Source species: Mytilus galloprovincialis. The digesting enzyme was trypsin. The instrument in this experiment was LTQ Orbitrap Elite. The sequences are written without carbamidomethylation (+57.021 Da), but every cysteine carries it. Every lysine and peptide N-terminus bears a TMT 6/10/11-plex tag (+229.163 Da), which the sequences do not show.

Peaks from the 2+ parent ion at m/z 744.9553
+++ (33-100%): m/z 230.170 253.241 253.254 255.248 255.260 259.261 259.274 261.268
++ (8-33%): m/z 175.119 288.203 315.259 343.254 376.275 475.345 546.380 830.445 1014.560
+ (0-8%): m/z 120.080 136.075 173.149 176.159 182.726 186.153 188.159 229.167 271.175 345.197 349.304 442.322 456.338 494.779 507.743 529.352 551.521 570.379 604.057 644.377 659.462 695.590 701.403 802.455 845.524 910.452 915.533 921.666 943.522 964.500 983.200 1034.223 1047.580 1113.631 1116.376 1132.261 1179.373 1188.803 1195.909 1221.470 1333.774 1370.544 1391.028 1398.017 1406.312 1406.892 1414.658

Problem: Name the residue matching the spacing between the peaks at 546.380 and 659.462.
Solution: Subtraction gives 113.082, which matches the residue mass of leucine or isoleucine (L/I) (113.084).

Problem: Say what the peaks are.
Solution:
| m/z | ion |
|---|---|
| 230.170 | whole tag |
| 315.259 | a1 |
| 343.254 | b1 |
| 376.275 | y1 |
| 442.322 | b2 |
| 475.345 | y2 |
| 529.352 | b3 |
| 546.380 | y3 |
| 644.377 | b4 |
| 659.462 | y4 |
| 701.403 | b5 |
| 830.445 | b6 |
| 845.524 | y6 |
| 915.533 | a7 |
| 943.522 | b7 |
| 1014.560 | b8 |
| 1047.580 | y8 |
| 1113.631 | b9 |

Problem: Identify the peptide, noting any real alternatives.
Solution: IVSDGELAVK
Confidence in the match: firm, 99%

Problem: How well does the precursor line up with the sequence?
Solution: Theory gives m/z 744.9555; the error is then -0.3 ppm.

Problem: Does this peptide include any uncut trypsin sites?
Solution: None.

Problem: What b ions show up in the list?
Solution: b1, b2, b3, b4, b5, b6, b7, b8 and b9.